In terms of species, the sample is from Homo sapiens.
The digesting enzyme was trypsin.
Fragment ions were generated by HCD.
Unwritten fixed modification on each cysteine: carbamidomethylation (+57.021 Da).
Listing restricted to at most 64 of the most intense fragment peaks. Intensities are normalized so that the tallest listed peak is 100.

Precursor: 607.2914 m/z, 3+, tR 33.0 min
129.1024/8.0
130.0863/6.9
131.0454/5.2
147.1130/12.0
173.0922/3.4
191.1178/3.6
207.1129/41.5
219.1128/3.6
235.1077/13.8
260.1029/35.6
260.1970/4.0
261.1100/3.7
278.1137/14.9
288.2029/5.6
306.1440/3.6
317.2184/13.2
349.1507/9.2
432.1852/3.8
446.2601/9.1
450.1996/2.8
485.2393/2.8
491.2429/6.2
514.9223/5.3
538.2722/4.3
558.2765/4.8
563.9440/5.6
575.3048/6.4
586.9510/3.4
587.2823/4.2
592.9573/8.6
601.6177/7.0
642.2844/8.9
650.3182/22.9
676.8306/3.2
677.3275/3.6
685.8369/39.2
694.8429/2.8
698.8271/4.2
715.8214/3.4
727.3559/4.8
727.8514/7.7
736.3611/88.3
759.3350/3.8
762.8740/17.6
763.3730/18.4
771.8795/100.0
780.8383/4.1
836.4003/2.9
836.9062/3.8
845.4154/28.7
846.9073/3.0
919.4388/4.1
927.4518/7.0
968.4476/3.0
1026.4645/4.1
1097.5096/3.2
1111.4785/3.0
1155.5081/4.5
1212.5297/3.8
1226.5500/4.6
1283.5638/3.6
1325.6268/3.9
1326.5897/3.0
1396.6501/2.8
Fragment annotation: 147.1130: y1, 260.1970: y2, 317.2184: y3, 446.2601: y4, 575.3048: y5, 919.4388: y8, 538.2722: y9²⁺, 650.3182: y11²⁺, 685.8369: y12²⁺, 736.3611: y13²⁺, 491.2429: y13³⁺, 771.8795: y14²⁺, 514.9223: y14³⁺, 845.4154: y15²⁺, 563.9440: y15³⁺, 131.0454: b1, 278.1137: b2, 349.1507: b3, 450.1996: b4, 780.8383: b14²⁺, 129.1024: y1-H2O, 130.0863: y1-NH3, 558.2765: y5-NH3, 676.8306: y12-H2O²⁺, 677.3275: y12-NH3²⁺, 727.3559: y13-H2O²⁺, 727.8514: y13-NH3²⁺, 762.8740: y14-H2O²⁺, 763.3730: y14-NH3²⁺, 836.9062: y15-NH3²⁺, 260.1029: b2-H2O, 432.1852: b4-H2O, 601.6177: precursor-NH3³⁺, 173.0922: int. AT, 191.1178: int. FA-CO, 219.1128: int. FA
Putative peptide: [Carbamyl]-SFATASHRNTEEEGLK (prob. 99%)
Modified residues: carbamylation on the N-terminus
Calculated mass: 1818.8497 Da
Share of listed intensity explained: 76%
Cleavages seen: 12 of 15
From protein: Bcl-2-associated transcription factor 1 (BCLAF1, Q9NYF8)
Protein positions: 422-437
Residues whose order the peaks leave open: S6-H7, N9-E11